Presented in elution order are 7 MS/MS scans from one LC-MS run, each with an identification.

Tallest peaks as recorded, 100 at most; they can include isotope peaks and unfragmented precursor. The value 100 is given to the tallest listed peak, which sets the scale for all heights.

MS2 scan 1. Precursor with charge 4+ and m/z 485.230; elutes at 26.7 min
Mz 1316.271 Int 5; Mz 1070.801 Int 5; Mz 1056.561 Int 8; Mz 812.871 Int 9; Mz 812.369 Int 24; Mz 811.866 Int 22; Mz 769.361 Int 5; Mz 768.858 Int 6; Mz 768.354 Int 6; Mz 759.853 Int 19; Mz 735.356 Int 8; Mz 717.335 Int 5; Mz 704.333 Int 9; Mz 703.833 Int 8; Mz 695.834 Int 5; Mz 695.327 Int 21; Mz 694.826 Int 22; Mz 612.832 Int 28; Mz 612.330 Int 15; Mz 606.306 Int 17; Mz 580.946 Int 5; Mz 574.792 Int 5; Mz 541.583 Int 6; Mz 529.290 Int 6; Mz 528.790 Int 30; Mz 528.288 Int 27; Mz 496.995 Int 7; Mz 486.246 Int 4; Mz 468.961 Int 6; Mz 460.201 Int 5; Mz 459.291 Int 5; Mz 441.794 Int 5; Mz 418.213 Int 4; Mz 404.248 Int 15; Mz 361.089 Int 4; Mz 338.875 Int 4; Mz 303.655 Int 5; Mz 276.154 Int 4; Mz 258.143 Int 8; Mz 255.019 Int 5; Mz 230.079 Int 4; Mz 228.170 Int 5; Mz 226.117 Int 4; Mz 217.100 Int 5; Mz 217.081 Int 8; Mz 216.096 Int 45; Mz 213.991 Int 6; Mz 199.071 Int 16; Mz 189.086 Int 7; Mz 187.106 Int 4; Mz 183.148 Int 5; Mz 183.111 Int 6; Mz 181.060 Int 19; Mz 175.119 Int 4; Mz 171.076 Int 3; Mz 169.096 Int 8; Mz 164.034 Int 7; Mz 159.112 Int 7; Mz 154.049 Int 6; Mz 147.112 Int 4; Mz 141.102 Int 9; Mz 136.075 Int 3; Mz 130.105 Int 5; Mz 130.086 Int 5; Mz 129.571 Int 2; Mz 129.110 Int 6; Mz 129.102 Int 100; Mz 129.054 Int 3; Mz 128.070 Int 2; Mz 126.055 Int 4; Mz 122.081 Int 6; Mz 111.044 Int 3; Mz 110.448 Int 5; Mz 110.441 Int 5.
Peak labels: 147.112 y1+, 276.154 y2+, 404.248 y3+, 606.306 y5+, 303.655 y5++, 735.356 y6+, 574.792 y10++, 703.833 y12++, 768.354 y13++, 811.866 y14++, 541.583 y14+++, 216.096 b2+, 129.102 y1-H2O+, 130.086 y1-NH3+, 258.143 y2-H2O+, 717.335 y6-H2O+, 694.826 y12-H2O++, 199.071 b2-NH3+, 460.201 int. ESDK, 217.100 b2+ isotope, 695.327 y12-H2O++ isotope, 695.834 y12-H2O++ 2nd isotope, 704.333 y12++ isotope, 768.858 y13++ isotope, 769.361 y13++ 2nd isotope, 812.369 y14++ isotope, 812.871 y14++ 2nd isotope
Possible sequences:
1. SQVSEEEGKEVESDKEK selected as M+1, probability 0.90
Backbone bonds with an ion: 10 of 16

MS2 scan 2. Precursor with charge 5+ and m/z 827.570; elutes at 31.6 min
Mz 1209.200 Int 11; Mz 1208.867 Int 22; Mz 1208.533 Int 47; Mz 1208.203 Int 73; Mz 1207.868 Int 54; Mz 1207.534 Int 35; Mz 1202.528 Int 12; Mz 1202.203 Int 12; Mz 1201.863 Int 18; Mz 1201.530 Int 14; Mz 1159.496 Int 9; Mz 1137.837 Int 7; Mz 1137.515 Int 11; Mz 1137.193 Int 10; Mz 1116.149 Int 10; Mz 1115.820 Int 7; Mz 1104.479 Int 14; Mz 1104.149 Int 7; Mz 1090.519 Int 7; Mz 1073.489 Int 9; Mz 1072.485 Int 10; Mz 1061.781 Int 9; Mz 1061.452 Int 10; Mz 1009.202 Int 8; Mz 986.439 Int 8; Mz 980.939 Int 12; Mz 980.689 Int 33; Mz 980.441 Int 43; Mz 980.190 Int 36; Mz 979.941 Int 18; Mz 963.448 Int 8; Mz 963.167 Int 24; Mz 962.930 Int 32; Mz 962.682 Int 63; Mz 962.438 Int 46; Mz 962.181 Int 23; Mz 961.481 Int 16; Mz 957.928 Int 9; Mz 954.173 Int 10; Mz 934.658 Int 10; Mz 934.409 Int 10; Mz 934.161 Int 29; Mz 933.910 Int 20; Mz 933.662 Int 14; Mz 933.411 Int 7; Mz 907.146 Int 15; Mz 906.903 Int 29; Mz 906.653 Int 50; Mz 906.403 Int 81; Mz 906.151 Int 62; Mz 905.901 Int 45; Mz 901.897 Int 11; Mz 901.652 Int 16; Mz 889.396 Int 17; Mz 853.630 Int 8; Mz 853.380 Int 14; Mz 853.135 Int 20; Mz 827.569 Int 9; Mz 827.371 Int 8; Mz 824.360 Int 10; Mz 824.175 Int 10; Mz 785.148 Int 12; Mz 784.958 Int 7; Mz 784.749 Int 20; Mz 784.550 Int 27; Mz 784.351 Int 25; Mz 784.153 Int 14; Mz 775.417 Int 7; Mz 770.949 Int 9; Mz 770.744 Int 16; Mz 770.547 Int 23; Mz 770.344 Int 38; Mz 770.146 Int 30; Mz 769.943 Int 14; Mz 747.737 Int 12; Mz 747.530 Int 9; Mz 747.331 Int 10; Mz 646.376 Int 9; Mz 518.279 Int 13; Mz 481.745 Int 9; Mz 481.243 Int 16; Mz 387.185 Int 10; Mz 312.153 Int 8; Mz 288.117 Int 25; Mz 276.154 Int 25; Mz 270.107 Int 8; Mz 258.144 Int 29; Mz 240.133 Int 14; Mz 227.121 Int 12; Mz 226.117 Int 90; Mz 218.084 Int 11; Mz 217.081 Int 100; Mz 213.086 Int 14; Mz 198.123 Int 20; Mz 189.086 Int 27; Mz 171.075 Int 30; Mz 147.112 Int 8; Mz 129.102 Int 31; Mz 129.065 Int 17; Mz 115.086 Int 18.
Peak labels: 147.112 y1+, 276.154 y2+, 518.279 y4+, 646.376 y5+, 775.417 y6+, 961.481 y8+, 481.243 y8++, 1090.519 y9+, 889.396 y15++, 1207.534 y30+++, 769.943 y32^5, 784.153 y33^5, 217.081 b2+, 288.117 b3+, 129.102 y1-H2O+, 258.144 y2-H2O+, 387.185 y3-H2O+, 270.107 b3-H2O+, 189.086 a2+, 827.371 p^5, 312.153 int. PDV, 218.084 b2+ isotope, 481.745 y8++ isotope, 770.146 y32^5 isotope, 770.344 y32^5 2nd isotope, 770.547 y32^5 3rd isotope, 784.351 y33^5 isotope, 784.550 y33^5 2nd isotope, 784.749 y33^5 3rd isotope, 827.569 p^5 isotope, 1207.868 y30+++ isotope, 1208.203 y30+++ 2nd isotope, 1208.533 y30+++ 3rd isotope
Possible sequences:
1. TDAPQPDVKEEEEEKEEEKDKGDEEEEGEEKLEEK selected as M+1, probability 0.90
Backbone bonds with an ion: 11 of 34

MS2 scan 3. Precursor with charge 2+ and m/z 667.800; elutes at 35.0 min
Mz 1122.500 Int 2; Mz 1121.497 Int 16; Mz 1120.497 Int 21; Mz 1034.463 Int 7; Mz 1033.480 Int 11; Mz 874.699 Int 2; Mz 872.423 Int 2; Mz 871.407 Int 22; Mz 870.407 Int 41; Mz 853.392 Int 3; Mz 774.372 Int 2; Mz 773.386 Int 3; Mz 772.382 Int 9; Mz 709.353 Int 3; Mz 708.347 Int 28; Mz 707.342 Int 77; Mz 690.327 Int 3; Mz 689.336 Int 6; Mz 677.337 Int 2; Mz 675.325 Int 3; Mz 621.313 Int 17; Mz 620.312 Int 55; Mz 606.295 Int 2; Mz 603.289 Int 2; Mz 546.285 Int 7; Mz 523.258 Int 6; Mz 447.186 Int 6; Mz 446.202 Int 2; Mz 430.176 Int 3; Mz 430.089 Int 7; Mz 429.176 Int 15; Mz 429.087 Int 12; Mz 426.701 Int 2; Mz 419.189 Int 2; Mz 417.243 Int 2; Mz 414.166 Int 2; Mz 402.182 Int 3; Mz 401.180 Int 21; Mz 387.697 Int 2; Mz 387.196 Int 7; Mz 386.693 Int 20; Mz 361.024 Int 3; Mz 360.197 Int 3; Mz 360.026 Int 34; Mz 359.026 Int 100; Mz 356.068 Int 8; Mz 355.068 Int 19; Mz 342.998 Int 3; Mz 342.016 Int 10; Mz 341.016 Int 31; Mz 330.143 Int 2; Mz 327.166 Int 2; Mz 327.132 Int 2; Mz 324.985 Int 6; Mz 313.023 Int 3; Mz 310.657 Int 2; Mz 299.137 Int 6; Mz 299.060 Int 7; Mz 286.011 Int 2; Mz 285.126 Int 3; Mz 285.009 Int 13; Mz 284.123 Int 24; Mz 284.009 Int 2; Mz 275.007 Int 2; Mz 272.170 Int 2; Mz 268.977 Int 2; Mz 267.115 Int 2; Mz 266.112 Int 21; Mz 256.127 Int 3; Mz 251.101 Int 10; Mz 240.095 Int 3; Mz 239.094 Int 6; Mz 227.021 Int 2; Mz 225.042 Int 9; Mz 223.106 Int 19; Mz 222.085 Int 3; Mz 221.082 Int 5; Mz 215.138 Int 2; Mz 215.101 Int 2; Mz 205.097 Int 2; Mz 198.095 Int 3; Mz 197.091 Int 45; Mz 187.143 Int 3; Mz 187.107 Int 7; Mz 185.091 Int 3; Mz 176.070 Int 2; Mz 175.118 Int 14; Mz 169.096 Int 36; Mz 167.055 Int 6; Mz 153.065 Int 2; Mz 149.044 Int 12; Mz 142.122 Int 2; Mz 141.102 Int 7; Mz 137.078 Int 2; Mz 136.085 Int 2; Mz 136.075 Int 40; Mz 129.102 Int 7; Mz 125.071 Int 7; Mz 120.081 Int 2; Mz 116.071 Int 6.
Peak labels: 175.118 y1+, 360.197 y3+, 523.258 y4+, 620.312 y5+, 310.657 y5++, 707.342 y6+, 870.407 y7+, 1033.480 y8+, 1120.497 y9+, 215.101 b2+, 603.289 y5-NH3+, 689.336 y6-H2O+, 426.701 y7-H2O++, 197.091 b2-H2O+, 284.123 b3-H2O+, 447.186 b4-H2O+, 116.071 a1+, 187.107 a2+, 185.091 int. SP, 223.106 int. SY-CO, 251.101 int. SY, 299.137 int. YY-CO, 327.132 int. YY, 414.166 int. SYY, 446.202 int. PYGQ, 136.075 immonium Y, 137.078 immonium Y isotope, 198.095 b2-H2O+ isotope, 285.126 b3-H2O+ isotope, 621.313 y5+ isotope, 708.347 y6+ isotope, 709.353 y6+ 2nd isotope, 871.407 y7+ isotope, 1121.497 y9+ isotope, 1122.500 y9+ 2nd isotope
Possible sequences:
1. [Acetyl]-TASYYSPYGQR, probability 0.99
Backbone bonds with an ion: 8 of 10

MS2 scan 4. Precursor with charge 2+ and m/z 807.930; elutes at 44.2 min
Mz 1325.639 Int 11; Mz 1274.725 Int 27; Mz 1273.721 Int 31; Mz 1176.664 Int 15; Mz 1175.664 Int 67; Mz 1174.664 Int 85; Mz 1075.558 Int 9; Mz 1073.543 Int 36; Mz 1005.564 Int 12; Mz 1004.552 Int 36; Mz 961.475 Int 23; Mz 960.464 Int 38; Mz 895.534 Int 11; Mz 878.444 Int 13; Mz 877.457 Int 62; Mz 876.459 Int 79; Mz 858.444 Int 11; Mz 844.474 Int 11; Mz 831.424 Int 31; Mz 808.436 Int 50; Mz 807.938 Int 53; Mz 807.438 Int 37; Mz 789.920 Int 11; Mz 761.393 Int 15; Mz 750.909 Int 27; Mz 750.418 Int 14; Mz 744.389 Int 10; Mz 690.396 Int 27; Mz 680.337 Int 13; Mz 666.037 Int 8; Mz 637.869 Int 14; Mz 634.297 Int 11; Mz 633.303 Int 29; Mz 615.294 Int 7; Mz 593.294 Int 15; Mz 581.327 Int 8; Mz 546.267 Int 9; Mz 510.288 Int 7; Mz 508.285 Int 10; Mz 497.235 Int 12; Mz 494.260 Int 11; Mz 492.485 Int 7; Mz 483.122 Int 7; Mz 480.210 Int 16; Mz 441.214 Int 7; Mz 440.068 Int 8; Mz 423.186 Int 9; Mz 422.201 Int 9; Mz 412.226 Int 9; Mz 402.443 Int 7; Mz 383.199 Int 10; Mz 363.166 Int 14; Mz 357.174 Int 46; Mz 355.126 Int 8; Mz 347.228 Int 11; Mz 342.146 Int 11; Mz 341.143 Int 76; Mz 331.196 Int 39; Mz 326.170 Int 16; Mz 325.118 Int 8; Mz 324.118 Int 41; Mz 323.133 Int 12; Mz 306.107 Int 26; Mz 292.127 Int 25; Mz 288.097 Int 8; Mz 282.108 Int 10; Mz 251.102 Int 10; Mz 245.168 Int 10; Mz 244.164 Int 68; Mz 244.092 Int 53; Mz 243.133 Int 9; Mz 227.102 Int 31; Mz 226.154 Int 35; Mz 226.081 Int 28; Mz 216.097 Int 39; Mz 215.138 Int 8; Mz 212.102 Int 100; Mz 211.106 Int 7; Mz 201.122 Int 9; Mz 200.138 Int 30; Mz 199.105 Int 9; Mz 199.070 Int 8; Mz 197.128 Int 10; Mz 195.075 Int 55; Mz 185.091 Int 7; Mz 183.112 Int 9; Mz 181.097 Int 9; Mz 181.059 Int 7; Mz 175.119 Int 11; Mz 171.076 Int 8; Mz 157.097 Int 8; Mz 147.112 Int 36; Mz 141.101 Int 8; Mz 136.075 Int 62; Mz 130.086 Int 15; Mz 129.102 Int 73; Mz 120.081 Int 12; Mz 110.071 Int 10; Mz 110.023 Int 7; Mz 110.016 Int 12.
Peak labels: 147.112 y1+, 244.164 y2+, 331.196 y3+, 494.260 y4+, 680.337 y5+, 876.459 y7+, 1004.552 y8+, 1174.664 y10+, 1273.721 y11+, 750.418 y13++, 212.102 b2+, 341.143 b3+, 497.235 b5+, 129.102 y1-H2O+, 130.086 y1-NH3+, 226.154 y2-H2O+, 761.393 y6-H2O+, 858.444 y7-H2O+, 195.075 b2-NH3+, 323.133 b3-H2O+, 324.118 b3-NH3+, 422.201 b4-H2O+, 423.186 b4-NH3+, 480.210 b5-NH3+, 593.294 b6-NH3+, 807.438 p++, 157.097 int. VG, 185.091 int. SP, 197.128 int. PV, 199.105 int. PE-CO, 227.102 int. PE, 251.102 int. YS, 326.170 int. PEV, 546.267 int. PVWY, 633.303 int. PVWYS, 136.075 immonium Y, 245.168 y2+ isotope, 342.146 b3+ isotope, 807.938 p++ isotope, 808.436 p++ 2nd isotope, 877.457 y7+ isotope, 1005.564 y8+ isotope, 1175.664 y10+ isotope, 1176.664 y10+ 2nd isotope, 1274.725 y11+ isotope
Possible sequences:
1. NPEVGLKPVWYSPK selected as M+1, probability 0.90
Backbone bonds with an ion: 12 of 13

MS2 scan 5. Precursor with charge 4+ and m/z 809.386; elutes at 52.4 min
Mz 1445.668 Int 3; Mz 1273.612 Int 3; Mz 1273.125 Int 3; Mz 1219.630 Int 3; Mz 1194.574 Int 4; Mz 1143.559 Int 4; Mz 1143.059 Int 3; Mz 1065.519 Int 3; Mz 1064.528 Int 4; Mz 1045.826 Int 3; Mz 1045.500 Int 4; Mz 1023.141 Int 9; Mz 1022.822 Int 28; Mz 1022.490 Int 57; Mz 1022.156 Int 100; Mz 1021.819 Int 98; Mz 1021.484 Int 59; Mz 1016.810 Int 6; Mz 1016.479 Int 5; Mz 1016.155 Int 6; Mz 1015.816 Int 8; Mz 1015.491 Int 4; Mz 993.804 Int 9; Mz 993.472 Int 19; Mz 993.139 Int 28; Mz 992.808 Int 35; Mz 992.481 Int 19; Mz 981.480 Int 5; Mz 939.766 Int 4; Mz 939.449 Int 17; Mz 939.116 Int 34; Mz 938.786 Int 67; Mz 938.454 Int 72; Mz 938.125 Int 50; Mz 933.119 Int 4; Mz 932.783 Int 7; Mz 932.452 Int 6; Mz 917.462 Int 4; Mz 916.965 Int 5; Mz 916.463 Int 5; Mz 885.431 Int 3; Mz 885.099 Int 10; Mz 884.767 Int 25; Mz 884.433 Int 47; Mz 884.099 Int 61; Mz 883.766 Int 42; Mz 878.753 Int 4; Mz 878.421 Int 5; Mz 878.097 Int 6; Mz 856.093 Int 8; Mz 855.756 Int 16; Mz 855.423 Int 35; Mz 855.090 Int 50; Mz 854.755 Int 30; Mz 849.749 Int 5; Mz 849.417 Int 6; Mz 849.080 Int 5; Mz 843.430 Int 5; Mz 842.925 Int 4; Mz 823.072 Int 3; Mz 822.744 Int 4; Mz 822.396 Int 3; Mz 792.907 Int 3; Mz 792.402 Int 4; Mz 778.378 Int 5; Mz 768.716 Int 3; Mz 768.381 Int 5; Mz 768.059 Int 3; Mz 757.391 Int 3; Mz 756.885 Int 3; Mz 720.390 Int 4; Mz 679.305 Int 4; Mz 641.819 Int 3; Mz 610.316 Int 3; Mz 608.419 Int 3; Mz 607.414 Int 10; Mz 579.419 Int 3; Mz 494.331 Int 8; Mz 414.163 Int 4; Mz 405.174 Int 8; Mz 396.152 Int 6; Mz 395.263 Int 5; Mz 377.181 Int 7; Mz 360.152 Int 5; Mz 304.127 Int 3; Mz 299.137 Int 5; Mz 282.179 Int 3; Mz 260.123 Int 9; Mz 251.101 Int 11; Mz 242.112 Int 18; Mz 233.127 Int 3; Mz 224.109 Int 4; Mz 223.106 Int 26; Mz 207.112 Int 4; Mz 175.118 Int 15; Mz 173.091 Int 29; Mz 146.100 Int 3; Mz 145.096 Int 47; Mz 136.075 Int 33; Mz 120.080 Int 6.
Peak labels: 175.118 y1+, 679.305 y5+, 778.378 y6+, 756.885 y12++, 792.402 y13++, 842.925 y14++, 916.463 y15++, 768.059 y19+++, 822.396 y20+++, 854.755 y21+++, 883.766 y22+++, 938.125 y23+++, 992.481 y24+++, 1021.484 y25+++, 173.091 b2+, 260.123 b3+, 1064.528 y8-NH3+, 1143.059 y19-NH3++, 1273.125 y21-NH3++, 242.112 b3-H2O+, 405.174 b4-H2O+, 145.096 a2+, 223.106 int. SY-CO, 251.101 int. SY, 377.181 int. FTAG, 396.152 int. SYY-H2O, 414.163 int. SYY, 120.080 immonium F, 136.075 immonium Y, 146.100 a2+ isotope, 224.109 int. SY-CO isotope, 757.391 y12++ isotope, 792.907 y13++ isotope, 843.430 y14++ isotope, 855.090 y21+++ isotope, 855.423 y21+++ 2nd isotope, 855.756 y21+++ 3rd isotope, 884.099 y22+++ isotope, 884.433 y22+++ 2nd isotope, 884.767 y22+++ 3rd isotope, 916.965 y15++ isotope, 917.462 y15++ 2nd isotope, 938.454 y23+++ isotope, 938.786 y23+++ 2nd isotope, 939.116 y23+++ 3rd isotope, 992.808 y24+++ isotope, 993.139 y24+++ 2nd isotope, 993.472 y24+++ 3rd isotope, 1021.819 y25+++ isotope, 1022.156 y25+++ 2nd isotope, 1022.490 y25+++ 3rd isotope, 1143.559 y19-NH3++ isotope
Possible sequences:
1. TASYYSPYGQREFTAGFVQFRVFNNER, probability 0.99
Backbone bonds with an ion: 14 of 26

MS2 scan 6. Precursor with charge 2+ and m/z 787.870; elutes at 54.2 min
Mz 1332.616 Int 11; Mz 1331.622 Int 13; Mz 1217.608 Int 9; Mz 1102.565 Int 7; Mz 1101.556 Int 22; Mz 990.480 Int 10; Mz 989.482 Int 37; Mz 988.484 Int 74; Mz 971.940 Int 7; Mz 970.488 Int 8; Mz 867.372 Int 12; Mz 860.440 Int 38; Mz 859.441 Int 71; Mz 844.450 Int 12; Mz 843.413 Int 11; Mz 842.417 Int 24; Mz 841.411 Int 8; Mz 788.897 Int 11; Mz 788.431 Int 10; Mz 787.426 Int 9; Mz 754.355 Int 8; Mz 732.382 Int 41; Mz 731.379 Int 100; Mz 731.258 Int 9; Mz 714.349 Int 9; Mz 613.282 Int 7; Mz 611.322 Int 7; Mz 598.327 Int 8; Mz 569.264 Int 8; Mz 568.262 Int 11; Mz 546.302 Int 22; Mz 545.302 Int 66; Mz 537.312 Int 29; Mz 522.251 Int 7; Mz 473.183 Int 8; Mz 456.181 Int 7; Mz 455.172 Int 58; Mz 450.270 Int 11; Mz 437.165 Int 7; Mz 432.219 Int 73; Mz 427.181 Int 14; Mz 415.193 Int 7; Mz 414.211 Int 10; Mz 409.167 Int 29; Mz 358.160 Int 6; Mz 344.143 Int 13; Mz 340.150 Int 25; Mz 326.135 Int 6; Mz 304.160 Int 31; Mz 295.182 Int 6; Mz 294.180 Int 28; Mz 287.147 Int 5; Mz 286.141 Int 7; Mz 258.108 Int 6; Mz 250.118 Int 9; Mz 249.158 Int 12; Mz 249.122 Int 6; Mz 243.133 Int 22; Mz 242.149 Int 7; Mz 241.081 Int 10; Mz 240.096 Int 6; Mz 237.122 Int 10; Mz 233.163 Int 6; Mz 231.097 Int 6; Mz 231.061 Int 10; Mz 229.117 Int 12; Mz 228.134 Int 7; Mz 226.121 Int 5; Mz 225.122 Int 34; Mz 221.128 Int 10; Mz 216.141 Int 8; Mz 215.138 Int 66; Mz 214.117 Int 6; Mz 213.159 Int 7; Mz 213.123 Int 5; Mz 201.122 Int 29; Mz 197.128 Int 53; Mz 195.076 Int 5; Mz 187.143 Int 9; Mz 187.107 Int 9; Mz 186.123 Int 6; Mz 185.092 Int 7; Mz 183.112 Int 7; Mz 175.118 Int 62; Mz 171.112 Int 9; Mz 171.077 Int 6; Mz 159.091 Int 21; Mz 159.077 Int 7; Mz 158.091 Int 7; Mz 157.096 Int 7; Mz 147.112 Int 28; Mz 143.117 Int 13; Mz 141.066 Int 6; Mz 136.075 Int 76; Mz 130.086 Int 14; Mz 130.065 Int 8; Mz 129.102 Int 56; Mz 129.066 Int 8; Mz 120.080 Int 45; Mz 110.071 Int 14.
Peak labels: 175.118 y1+, 304.160 y2+, 432.219 y3+, 545.302 y4+, 731.379 y5+, 859.441 y6+, 988.484 y7+, 1101.556 y8+, 1331.622 y10+, 243.133 b2+, 358.160 b3+, 473.183 b4+, 158.091 y1-NH3+, 414.211 y3-H2O+, 415.193 y3-NH3+, 714.349 y5-NH3+, 842.417 y6-NH3+, 225.122 b2-H2O+, 340.150 b3-H2O+, 455.172 b4-H2O+, 568.262 b5-H2O+, 215.138 a2+, 201.122 int. LD-CO, 229.117 int. LD, 231.061 int. DD, 240.096 int. EQ-H2O, 242.149 int. IQ, 258.108 int. EQ, 344.143 int. LDD, 159.091 immonium W, 216.141 a2+ isotope, 546.302 y4+ isotope, 569.264 b5-H2O+ isotope, 732.382 y5+ isotope, 843.413 y6-NH3+ isotope, 860.440 y6+ isotope, 989.482 y7+ isotope, 990.480 y7+ 2nd isotope, 1102.565 y8+ isotope, 1332.616 y10+ isotope
Possible sequences:
1. ELDDLEQWIQER selected as M+1, probability 0.90
Backbone bonds with an ion: 10 of 11

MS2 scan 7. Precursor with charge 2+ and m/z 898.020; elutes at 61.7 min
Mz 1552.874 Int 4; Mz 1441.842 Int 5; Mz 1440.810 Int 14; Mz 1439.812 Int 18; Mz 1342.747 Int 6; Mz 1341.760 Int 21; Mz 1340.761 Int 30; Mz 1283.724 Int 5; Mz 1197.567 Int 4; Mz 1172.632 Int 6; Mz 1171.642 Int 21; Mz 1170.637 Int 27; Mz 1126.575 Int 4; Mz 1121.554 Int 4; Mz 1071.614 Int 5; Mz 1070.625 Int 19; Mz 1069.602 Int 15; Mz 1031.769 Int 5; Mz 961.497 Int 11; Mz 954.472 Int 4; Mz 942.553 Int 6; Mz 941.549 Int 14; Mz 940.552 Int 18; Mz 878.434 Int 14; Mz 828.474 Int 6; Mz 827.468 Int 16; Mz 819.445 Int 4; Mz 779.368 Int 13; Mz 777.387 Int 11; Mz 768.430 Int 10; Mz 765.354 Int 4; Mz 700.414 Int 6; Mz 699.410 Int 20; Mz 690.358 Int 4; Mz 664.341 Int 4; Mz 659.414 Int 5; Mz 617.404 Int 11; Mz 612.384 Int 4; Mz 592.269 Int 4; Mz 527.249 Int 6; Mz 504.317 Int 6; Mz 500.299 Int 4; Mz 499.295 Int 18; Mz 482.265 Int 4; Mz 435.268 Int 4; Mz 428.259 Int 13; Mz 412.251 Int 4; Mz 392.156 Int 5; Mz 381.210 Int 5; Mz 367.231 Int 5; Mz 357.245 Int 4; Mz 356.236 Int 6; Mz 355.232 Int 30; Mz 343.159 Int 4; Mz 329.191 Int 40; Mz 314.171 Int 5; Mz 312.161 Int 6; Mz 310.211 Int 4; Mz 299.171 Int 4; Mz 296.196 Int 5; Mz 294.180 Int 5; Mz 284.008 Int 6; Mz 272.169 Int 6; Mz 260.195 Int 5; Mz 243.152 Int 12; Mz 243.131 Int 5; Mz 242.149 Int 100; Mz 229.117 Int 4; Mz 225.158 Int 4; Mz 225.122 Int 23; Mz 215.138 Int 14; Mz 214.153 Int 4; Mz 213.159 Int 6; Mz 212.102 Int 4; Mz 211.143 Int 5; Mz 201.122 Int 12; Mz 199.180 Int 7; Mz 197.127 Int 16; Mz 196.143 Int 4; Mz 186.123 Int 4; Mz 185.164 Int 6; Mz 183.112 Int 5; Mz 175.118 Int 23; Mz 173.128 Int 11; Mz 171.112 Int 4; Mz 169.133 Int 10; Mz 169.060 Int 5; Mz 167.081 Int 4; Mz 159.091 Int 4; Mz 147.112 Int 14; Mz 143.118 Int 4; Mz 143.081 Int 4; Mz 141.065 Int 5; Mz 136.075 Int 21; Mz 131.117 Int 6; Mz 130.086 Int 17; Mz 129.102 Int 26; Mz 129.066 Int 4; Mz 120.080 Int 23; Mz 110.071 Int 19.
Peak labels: 175.118 y1+, 272.169 y2+, 329.191 y3+, 428.259 y4+, 499.295 y5+, 612.384 y6+, 699.410 y7+, 827.468 y8+, 940.552 y9+, 1069.602 y10+, 1170.637 y11+, 1283.724 y12+, 1439.812 y14+, 242.149 b2+, 355.232 b3+, 312.161 y3-NH3+, 482.265 y5-NH3+, 225.122 b2-NH3+, 214.153 a2+, 143.118 int. GL-CO, 171.112 int. GL, 173.128 int. SL-CO, 183.112 int. SL-H2O, 185.164 int. IV-CO, 197.127 int. LT-H2O, 201.122 int. SL, 213.159 int. IV, 215.138 int. LT, 243.131 int. EL, 243.152 b2+ isotope, 356.236 b3+ isotope, 500.299 y5+ isotope, 700.414 y7+ isotope, 828.474 y8+ isotope, 941.549 y9+ isotope, 942.553 y9+ 2nd isotope, 1171.642 y11+ isotope, 1440.810 y14+ isotope
Possible sequences:
1. IQIVGLTELQSLAVGPR selected as M+1, probability 0.90
Backbone bonds with an ion: 14 of 16

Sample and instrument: This sample is of Homo sapiens origin. Proteolysis was carried out with trypsin. Fragmentation | HCD.